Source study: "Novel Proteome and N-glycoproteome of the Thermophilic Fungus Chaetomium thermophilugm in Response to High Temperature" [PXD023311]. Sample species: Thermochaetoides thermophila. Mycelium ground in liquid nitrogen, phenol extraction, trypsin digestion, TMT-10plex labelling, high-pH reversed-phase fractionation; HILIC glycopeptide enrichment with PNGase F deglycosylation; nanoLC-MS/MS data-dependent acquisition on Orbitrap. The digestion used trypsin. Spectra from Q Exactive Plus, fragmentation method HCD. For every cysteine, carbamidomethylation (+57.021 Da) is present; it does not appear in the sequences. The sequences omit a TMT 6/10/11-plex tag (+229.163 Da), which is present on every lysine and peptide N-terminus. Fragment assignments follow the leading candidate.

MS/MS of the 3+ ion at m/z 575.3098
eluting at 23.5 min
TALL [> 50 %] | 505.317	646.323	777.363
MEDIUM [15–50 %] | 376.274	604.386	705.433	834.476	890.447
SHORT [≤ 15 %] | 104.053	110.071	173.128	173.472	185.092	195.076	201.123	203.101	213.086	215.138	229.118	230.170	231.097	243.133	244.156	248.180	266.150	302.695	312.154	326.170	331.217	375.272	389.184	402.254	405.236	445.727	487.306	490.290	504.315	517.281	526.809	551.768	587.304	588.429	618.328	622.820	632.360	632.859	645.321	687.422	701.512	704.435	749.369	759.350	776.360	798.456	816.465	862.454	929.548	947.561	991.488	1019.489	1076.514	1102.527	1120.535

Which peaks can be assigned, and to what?
376.274: y1+
505.317: y2+
604.386: y3+
302.695: y3++
705.433: y4+
834.476: y5+
947.561: y6+
331.217: b1+
402.254: b2+
517.281: b3+
646.323: b4+
777.363: b5+
890.447: b6+
1019.489: b7+
1120.535: b8+
487.306: y2-H2O+
244.156: y2-H2O++
687.422: y4-H2O+
816.465: y5-H2O+
929.548: y6-H2O+
759.350: b5-H2O+
1102.527: b8-H2O+
618.328: a4+
749.369: a5+
862.454: a6+
991.488: a7+
173.128: int(TV-CO)
201.123: int(TV)
203.101: int(ET-CO)
213.086: int(ET-H2O)
215.138: int(IE-CO)
229.118: int(VE)
231.097: int(ET)
243.133: int(IE)
104.053: M immonium
230.170: whole tag

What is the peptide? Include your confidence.
TADEMIETVEK (0.99)